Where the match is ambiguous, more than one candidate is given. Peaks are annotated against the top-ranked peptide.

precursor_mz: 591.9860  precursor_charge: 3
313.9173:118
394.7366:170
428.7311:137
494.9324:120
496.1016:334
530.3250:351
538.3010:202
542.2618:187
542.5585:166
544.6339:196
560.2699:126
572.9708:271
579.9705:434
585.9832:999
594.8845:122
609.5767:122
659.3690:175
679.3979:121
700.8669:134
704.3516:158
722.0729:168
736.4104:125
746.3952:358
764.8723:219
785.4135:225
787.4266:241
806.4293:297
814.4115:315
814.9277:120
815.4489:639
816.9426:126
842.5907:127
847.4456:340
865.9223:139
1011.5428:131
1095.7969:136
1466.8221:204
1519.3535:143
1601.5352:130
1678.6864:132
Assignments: 530.3250 = y5 | 659.3690 = y6 +E | 746.3952 = y7 +S | 847.4456 = y8 +T | 736.4104 = y14++ | 815.4489 = y16++ +GT | 572.9708 = y17+++ +S | 560.2699 = b6 | 785.4135 = b8 +PK | 428.7311 = b9++ +A | 700.8669 = b15++ | 764.8723 = b16++ +Q | 814.4115 = b17++ +V | 806.4293 = y16-H2O++ | 542.2618 = b6-H2O | 585.9832 = p-H2O+++
Sequence: GSGTTRPKAATSEGVQVK
Match confidence: high, 99%
Lower-ranked matches: -
Formula: C73H128N24O27
Calculated mass: 1772.9381 Da
Error: -1.1 ppm
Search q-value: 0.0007
From protein: Methyl-CpG-binding protein 2 (MECP2, P51608)
Stretches of unproven order: G3-T4, T5-R6, P7-K8, G14-V15

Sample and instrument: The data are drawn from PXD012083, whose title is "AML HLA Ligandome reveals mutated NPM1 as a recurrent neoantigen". Source species: Homo sapiens. Sample conditions: material: peripheral blood mononuclear cells; clinical group: acute myeloid leukemia; extract: HLA-bound peptides (immunoprecipitation). No protease digestion was performed before the peptides were measured. Fragmentation by CID.